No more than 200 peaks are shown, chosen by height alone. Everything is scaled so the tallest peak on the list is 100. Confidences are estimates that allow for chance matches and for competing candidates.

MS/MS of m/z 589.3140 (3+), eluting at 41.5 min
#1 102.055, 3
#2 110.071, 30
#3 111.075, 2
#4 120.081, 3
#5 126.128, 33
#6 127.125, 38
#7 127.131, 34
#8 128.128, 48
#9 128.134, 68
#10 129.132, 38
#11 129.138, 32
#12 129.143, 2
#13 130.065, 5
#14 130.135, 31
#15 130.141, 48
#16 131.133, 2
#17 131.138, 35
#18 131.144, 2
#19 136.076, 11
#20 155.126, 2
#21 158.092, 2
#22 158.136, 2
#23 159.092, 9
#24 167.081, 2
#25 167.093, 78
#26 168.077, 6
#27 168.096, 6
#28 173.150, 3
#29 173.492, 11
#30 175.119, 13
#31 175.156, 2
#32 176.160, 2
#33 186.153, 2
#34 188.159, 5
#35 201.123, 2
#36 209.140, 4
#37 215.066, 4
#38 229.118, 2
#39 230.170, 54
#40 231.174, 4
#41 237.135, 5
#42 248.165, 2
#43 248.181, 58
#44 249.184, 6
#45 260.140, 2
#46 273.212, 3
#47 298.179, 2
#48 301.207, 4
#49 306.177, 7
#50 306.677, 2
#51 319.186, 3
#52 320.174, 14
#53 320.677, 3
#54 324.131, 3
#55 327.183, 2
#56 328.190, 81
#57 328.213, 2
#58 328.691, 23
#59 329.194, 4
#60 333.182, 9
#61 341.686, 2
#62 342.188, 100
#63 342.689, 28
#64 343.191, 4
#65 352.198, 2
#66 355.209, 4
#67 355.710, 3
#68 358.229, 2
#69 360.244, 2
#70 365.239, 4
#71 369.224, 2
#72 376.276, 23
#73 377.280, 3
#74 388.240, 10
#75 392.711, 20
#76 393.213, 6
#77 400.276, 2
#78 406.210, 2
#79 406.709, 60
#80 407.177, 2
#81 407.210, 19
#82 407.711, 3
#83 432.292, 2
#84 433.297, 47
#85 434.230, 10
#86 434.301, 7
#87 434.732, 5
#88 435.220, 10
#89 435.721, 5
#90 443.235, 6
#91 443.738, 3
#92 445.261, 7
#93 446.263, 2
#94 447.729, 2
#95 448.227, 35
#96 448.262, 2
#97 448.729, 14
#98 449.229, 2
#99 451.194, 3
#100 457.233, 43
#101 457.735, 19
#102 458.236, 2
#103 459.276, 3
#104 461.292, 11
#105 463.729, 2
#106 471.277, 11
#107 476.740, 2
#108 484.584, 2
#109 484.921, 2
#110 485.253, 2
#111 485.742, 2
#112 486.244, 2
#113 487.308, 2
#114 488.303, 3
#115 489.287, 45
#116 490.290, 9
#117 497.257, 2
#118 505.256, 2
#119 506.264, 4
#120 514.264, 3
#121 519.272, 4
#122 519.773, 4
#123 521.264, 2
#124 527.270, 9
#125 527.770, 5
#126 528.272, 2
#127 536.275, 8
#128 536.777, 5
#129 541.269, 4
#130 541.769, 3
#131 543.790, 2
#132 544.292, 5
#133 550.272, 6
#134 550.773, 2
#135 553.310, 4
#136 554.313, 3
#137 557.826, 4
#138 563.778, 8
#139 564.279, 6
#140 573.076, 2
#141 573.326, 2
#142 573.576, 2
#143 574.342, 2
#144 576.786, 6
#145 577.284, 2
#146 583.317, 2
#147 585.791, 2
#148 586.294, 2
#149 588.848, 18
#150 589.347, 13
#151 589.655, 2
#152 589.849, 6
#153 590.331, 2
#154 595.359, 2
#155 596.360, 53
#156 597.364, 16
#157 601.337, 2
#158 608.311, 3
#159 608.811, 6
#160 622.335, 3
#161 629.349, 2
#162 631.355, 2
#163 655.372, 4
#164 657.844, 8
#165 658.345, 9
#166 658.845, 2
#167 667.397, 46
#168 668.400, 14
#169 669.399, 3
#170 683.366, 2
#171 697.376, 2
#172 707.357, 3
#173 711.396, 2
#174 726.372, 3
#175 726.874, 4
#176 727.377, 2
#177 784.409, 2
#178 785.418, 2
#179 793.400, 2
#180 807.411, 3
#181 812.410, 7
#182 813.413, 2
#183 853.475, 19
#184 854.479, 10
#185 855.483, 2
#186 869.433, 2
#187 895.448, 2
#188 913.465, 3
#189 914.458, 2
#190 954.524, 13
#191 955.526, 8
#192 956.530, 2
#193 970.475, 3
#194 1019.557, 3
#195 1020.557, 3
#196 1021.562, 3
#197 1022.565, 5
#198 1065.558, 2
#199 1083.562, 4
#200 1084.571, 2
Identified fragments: 376.28 (y1 +K[+229.1629]), 433.30 (y2 +G), 596.36 (y3 +Y), 667.40 (y4 +A), 853.48 (y5 +W), 954.52 (y6 +T), 1083.56 (y7 +E), 301.21 (b1 +[+229.1629]-A), 388.24 (b2 +S), 489.29 (b3 +T), 683.37 (b4 +H[+57.0215]), 342.19 (b4++), 812.41 (b5 +E), 406.71 (b5++), 913.47 (b6 +T), 457.23 (b6++), 550.27 (b7++ +W), 585.79 (b8++ +A), 1065.56 (y7-H2O), 471.28 (b3-H2O), 333.18 (b4-H2O++), 895.45 (b6-H2O), 448.23 (b6-H2O++), 541.27 (b7-H2O++), 576.79 (b8-H2O++), 273.21 (a1), 360.24 (a2), 461.29 (a3), 655.37 (a4), 324.13 (int(H[+57.0215]E)), 102.06 (imm E), 110.07 (imm H), 136.08 (imm Y), 159.09 (imm W), 230.17 (tag ion), 126.13 (tag reporter), 127.13 (tag reporter), 127.13 (tag reporter), 128.13 (tag reporter), 128.13 (tag reporter), 129.13 (tag reporter), 129.14 (tag reporter), 129.14 (tag reporter), 130.14 (tag reporter), 130.14 (tag reporter), 131.13 (tag reporter), 131.14 (tag reporter), 131.14 (tag reporter), 111.08 (imm H isotope), 231.17 (tag ion isotope), 342.69 (b4++ isotope), 343.19 (b4++ 2nd isotope), 377.28 (y1 isotope), 407.21 (b5++ isotope), 407.71 (b5++ 2nd isotope), 434.30 (y2 isotope), 448.73 (b6-H2O++ isotope), 449.23 (b6-H2O++ 2nd isotope), 457.74 (b6++ isotope), 458.24 (b6++ 2nd isotope), 490.29 (b3 isotope), 541.77 (b7-H2O++ isotope), 550.77 (b7++ isotope), 577.28 (b8-H2O++ isotope), 586.29 (b8++ isotope), 597.36 (y3 isotope), 668.40 (y4 isotope), 669.40 (y4 2nd isotope), 813.41 (b5 isotope), 854.48 (y5 isotope), 855.48 (y5 2nd isotope), 955.53 (y6 isotope), 956.53 (y6 2nd isotope), 1084.57 (y7 isotope)
Top hit: [+229.1629]-ASTH[+57.0215]ETWAYGK[+229.1629], 0.90
Mods: a TMT 6/10/11-plex tag on the N-terminus, carbamidomethylation on H4 and a TMT 6/10/11-plex tag on K11
Chemical formula: C74[13C]8H122N18[15N]2O23
Theoretical neutral mass: 1764.9201 Da
Precursor error: +0.1 ppm
Bond coverage: 10 of 10
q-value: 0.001
Protein match: Actinin alpha 2 (ACTN2, A0A8D1QD64)
Protein's organism: Sus scrofa

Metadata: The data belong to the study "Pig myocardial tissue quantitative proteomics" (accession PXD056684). The sample derives from Sus scrofa domesticus. The study asks how low cumulative doses of doxorubicin affect the myocardium of pigs with pre-existing left ventricular pressure overload from aortic banding. Sixteen pigs were split into control, doxorubicin, banding and banding plus doxorubicin groups, and the heart tissue was analysed by TMT10plex quantitative proteomics, with groups mixed within each multiplex run. Sample conditions: strain: Large White; material: myocardial tissue. Digestion was done with trypsin. For these measurements the instrument was Orbitrap Fusion and fragmentation was done by HCD.